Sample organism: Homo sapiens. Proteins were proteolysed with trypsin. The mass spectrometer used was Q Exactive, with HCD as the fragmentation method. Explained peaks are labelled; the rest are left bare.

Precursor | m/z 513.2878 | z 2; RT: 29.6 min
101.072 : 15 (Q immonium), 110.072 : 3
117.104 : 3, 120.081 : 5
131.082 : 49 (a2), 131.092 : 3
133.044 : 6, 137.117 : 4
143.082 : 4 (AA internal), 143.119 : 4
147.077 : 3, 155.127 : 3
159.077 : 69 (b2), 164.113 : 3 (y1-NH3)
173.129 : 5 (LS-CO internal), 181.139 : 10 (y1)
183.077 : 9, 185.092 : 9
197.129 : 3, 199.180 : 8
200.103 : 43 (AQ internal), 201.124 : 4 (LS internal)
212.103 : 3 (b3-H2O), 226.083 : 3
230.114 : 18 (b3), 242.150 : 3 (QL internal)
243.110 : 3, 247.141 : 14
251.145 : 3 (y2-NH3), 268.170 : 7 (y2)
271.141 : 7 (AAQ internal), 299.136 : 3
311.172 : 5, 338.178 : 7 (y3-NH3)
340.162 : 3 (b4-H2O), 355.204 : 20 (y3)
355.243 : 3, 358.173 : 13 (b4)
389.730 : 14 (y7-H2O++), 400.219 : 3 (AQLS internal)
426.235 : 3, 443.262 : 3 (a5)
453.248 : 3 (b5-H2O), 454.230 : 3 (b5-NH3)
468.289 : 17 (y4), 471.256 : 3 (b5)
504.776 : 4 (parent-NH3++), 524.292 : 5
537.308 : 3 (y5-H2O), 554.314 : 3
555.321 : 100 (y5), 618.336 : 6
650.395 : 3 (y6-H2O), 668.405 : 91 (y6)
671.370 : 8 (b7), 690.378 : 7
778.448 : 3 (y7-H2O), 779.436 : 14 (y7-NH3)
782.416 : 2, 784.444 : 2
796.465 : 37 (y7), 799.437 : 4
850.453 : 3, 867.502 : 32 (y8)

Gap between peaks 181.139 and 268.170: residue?
gap=87.031; residue=serine (S); residue mass=87.032

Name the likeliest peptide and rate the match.
SAAQLSLSSR[+6.0201] (99%)